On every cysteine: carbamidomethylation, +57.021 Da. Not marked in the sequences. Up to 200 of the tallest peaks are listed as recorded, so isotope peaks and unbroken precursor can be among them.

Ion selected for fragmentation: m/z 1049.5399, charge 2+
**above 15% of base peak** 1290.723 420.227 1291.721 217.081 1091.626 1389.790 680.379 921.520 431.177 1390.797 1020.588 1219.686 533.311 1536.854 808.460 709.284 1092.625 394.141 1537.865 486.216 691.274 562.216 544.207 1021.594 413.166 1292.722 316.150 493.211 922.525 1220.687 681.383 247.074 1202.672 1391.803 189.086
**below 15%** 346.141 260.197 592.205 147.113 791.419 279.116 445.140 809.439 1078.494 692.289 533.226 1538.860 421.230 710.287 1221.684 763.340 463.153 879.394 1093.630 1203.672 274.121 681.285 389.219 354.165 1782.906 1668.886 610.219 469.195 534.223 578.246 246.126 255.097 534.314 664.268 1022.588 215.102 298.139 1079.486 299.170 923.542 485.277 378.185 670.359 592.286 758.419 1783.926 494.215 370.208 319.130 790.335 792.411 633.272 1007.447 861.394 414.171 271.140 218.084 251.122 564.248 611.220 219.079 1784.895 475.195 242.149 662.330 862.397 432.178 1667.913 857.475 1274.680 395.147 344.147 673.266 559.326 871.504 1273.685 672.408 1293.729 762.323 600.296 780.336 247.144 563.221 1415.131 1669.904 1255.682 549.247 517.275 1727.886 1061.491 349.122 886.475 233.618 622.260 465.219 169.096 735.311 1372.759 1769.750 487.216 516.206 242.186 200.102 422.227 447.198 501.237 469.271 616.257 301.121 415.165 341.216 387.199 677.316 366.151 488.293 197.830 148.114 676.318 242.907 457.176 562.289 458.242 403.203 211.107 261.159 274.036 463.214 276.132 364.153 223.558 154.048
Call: SEVDMFVAQAVLQFLCLK
Estimated confidence: high, 99%
Competing matches: none
Modifications: only the fixed ones
Theoretical neutral mass: 2097.0639 Da
Matched intensity: 77%
From protein: Golgi to ER traffic protein 4 homolog (GET4, Q7L5D6)
Residues: 190-207
Taxon: Homo sapiens
Neutral mass: 2097.065 Da
Residues whose order the peaks leave open: S1-E2, L12-Q13
Ions assigned: y1+ = 147.113, y1+ isotope = 148.114, a2+ = 189.086, int. AQ = 200.102, int. VD = 215.102, b2+ = 217.081, b2+ isotope = 218.084, int. DM-CO = 219.079, int. LQ = 242.149, y2-H2O+ = 242.186, int. LC-CO = 246.126, int. DM = 247.074, int. FV = 247.144, int. MF-CO = 251.122, y2+ = 260.197, int. FL = 261.159, int. AQA = 271.140, int. LC = 274.121, int. QF = 276.132, int. MF = 279.116, b3-H2O+ = 298.139, int. VAQ = 299.170, b3+ = 316.150, int. VLQ = 341.216, int. EVD = 344.147, int. VDM = 346.141, int. VAQA = 370.208, int. MFV = 378.185, int. LCL = 387.199, int. LQF = 389.219, int. DMF = 394.141, int. DMF isotope = 395.147, y3-NH3+ = 403.203, b4-H2O+ = 413.166, b4-H2O+ isotope = 414.171, y3+ = 420.227, y3+ isotope = 421.230, y3+ 2nd isotope = 422.227, b4+ = 431.177, b4+ isotope = 432.178, int. VLQF = 488.293, int. VDMF = 493.211, int. VDMF isotope = 494.215, y4+ = 533.311, a5+ = 534.223, y4+ isotope = 534.314, b5-H2O+ = 544.207, int. QFLC = 549.247, b5+ = 562.216, b5+ isotope = 563.221, y5+ = 680.379, a6+ = 681.285, y5+ isotope = 681.383, b6-H2O+ = 691.274, b6-H2O+ isotope = 692.289, b6+ = 709.284, b6+ isotope = 710.287, b7-H2O+ = 790.335, b8+ = 879.394, y7+ = 921.520, y7+ isotope = 922.525, y7+ 2nd isotope = 923.542, b9+ = 1007.447, y8+ = 1020.588, y8+ isotope = 1021.594, y8+ 2nd isotope = 1022.588, b10+ = 1078.494, b10+ isotope = 1079.486, y9+ = 1091.626, y9+ isotope = 1092.625, y9+ 2nd isotope = 1093.630, y10+ = 1219.686, y10+ isotope = 1220.687, y10+ 2nd isotope = 1221.684, y11-NH3+ = 1273.685, y11-NH3+ isotope = 1274.680, y11+ = 1290.723, y11+ isotope = 1291.721, y11+ 2nd isotope = 1292.722, y11+ 3rd isotope = 1293.729, y12-NH3+ = 1372.759, y12+ = 1389.790, y12+ isotope = 1390.797, y12+ 2nd isotope = 1391.803, y13+ = 1536.854, y13+ isotope = 1537.865, y13+ 2nd isotope = 1538.860, y14+ = 1667.913

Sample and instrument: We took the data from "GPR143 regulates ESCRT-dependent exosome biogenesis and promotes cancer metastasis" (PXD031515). Species: Homo sapiens. The spectra were recorded on Q Exactive.